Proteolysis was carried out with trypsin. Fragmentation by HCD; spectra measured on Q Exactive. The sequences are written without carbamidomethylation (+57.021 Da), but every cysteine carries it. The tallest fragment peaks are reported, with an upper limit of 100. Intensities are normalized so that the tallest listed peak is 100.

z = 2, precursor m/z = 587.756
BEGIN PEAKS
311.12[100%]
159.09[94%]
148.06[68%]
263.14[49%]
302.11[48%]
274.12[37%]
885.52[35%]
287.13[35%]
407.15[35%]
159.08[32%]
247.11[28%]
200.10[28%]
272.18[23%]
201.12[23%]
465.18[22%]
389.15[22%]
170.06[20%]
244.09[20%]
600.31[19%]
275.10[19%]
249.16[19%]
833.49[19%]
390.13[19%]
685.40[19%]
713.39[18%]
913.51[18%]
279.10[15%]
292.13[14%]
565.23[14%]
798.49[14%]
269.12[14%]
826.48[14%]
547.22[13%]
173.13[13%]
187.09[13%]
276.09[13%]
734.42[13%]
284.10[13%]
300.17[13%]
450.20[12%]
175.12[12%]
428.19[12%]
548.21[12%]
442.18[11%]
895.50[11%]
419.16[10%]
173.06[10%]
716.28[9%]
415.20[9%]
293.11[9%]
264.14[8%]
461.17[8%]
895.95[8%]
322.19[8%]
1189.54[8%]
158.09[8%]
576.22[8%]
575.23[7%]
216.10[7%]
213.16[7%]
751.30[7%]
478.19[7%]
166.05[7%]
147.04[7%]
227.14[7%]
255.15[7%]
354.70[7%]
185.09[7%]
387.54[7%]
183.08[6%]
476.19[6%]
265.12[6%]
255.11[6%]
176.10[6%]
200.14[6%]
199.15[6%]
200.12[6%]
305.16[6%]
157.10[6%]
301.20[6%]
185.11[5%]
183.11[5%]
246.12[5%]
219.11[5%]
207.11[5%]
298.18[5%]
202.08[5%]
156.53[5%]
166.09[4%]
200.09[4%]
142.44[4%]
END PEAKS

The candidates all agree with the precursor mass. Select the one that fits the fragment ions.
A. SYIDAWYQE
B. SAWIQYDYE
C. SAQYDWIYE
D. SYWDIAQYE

Pick C, SAQYDWIYE. Series b and y, matched ions: 1 for A, 3 for B, 7 for C and 2 for D.

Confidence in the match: 99%
Matched peaks: 148.06 is y1, 159.08 is b2, 159.09 is W immonium, 269.12 is b3-H2O, 287.13 is b3, 293.11 is y2-H2O, 311.12 is y2, 407.15 is internal QYD, 415.20 is internal DWI, 450.20 is b4, 465.18 is internal YDW, 478.19 is internal AQYD, 547.22 is b5-H2O, 565.23 is b5, 751.30 is b6